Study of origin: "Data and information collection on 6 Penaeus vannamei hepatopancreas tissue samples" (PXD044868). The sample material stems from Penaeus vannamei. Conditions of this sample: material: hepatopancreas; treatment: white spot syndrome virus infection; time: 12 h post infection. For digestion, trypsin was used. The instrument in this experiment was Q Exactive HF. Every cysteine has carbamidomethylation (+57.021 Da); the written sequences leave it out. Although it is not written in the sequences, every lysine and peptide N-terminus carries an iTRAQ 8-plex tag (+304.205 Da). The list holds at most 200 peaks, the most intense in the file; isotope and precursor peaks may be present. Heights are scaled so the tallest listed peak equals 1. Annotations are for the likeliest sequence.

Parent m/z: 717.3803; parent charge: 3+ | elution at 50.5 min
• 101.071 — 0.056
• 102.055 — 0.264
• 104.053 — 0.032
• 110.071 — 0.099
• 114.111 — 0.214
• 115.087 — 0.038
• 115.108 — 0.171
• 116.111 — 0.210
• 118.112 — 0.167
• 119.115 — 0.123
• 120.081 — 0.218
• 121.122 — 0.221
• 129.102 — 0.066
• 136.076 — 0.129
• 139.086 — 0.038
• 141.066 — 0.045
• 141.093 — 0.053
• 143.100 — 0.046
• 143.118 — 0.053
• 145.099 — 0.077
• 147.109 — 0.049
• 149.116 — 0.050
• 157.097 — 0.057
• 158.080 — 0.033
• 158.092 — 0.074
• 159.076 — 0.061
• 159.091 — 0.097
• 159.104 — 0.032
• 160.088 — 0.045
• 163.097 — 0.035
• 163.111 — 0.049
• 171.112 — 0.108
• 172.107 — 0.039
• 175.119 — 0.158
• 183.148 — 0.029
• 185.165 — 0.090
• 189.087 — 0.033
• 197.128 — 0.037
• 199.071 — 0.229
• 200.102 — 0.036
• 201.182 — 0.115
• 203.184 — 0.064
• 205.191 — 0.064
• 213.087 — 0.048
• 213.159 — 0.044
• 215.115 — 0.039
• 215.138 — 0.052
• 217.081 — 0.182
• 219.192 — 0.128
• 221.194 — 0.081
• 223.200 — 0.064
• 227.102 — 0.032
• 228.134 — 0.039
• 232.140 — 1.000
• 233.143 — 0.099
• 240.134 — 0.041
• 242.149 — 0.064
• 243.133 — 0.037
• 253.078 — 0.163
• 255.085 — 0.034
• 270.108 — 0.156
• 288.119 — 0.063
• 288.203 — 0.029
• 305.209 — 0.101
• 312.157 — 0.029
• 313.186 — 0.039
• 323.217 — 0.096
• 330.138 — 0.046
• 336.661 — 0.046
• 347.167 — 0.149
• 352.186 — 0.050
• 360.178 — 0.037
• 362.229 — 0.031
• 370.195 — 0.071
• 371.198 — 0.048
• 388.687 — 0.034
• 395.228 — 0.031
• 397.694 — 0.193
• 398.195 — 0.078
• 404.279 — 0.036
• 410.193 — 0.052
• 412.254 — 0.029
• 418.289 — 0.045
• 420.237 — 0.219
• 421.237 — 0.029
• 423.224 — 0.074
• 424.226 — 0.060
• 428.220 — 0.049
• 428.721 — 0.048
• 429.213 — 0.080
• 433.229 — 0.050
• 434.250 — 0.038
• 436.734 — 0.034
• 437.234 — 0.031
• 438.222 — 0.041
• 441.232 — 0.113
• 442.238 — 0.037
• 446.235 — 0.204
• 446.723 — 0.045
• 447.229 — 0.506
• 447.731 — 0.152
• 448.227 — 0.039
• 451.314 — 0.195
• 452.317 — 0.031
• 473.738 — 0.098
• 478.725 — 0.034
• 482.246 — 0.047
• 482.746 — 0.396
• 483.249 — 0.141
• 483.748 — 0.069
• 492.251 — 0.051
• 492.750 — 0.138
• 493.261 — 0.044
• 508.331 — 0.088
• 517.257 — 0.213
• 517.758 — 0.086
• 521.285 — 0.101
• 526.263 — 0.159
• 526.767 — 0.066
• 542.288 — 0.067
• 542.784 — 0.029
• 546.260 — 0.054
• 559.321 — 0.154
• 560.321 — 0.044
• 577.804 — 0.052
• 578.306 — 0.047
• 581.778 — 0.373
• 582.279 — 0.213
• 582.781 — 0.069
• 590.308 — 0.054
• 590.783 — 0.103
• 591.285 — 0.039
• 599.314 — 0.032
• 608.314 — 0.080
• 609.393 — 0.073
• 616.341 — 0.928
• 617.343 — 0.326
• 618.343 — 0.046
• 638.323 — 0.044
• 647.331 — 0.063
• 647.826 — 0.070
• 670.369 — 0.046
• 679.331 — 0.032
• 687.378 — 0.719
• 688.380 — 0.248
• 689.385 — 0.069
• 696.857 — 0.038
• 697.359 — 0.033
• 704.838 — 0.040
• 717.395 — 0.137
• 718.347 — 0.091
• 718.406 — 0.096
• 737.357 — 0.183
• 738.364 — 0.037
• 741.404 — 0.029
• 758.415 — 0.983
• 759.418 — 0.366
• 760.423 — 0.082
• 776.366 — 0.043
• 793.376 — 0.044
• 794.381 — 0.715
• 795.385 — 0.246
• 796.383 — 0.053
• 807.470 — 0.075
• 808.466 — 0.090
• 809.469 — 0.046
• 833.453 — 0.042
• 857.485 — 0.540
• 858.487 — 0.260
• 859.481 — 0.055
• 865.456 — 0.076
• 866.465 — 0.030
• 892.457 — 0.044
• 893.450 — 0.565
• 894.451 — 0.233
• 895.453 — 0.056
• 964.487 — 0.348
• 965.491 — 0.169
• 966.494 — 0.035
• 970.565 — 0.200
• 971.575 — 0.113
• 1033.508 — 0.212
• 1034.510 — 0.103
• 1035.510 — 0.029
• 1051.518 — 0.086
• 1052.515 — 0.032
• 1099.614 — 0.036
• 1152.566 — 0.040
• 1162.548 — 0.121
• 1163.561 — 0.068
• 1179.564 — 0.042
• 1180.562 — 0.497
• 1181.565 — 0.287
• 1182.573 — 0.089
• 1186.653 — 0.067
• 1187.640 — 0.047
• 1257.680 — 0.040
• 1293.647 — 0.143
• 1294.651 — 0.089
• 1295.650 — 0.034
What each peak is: 175.119: y1 +R; 232.140: y2 +G; 347.167: y3 +D; 446.235: y4 +V; 559.321: y5 +L; 616.341: y6 +G; 687.378: y7 +A; 758.415: y8 +A; 857.485: y9 +V; 970.565: y10 +L; 1099.614: y11 +E; 1257.680: y13 +AS; 420.237: b1 +D; 521.285: b2 +T; 608.314: b3 +S; 737.357: b4 +E; 794.381: b5 +G; 893.450: b6 +V; 964.487: b7 +A; 1051.518: b8 +S; 1180.562: b9 +E; 1293.647: b10 +L; 158.092: y1-NH3; 215.115: y2-NH3; 330.138: y3-NH3; 428.220: y4-H2O; 429.213: y4-NH3; 542.288: y5-NH3; 599.314: y6-NH3; 670.369: y14-NH3++; 590.308: b3-H2O; 776.366: b5-H2O; 1033.508: b8-H2O; 1162.548: b9-H2O; 865.456: a6; 1152.566: a9; 129.102: internal GV-CO; 141.066: internal AS-H2O; 143.118: internal VA-CO; 157.097: internal GV; 159.076: internal AS; 171.112: internal VA; 185.165: internal LV-CO; 189.087: internal TS; 199.071: internal SE-H2O; 200.102: internal AAG; 213.159: internal LV; 215.138: internal EL-CO; 217.081: internal SE; 228.134: internal GVA; 242.149: internal VAA; 243.133: internal EL; 270.108: internal ASE-H2O; 288.119: internal ASE; 313.186: internal AAGL; 102.055: imm E; 305.209: cleaved tag; 114.111: reporter; 115.108: reporter; 116.111: reporter; 118.112: reporter; 119.115: reporter; 121.122: reporter; 233.143: y2 M+1; 421.237: b1 M+1; 560.321: y5 M+1; 617.343: y6 M+1; 618.343: y6 M+2; 688.380: y7 M+1; 689.385: y7 M+2; 738.364: b4 M+1; 759.418: y8 M+1; 760.423: y8 M+2; 795.385: b5 M+1; 796.383: b5 M+2; 858.487: y9 M+1; 866.465: a6 M+1; 894.451: b6 M+1; 895.453: b6 M+2; 965.491: b7 M+1; 966.494: b7 M+2; 971.575: y10 M+1; 1034.510: b8-H2O M+1; 1035.510: b8-H2O M+2; 1052.515: b8 M+1; 1163.561: b9-H2O M+1; 1181.565: b9 M+1; 1182.573: b9 M+2; 1294.651: b10 M+1; 1295.650: b10 M+2
Sequence: DTSEGVASELVAAGLVDGR
Confidence in the match: near certain
Other contenders: none
Monoisotopic mass: 2149.1169 Da; Mass error: +1.0 ppm; Backbone bonds with an ion: 18 of 18; Taxon: Penaeus vannamei; Neutral mass: 2149.119 Da; Stretches of unproven order: none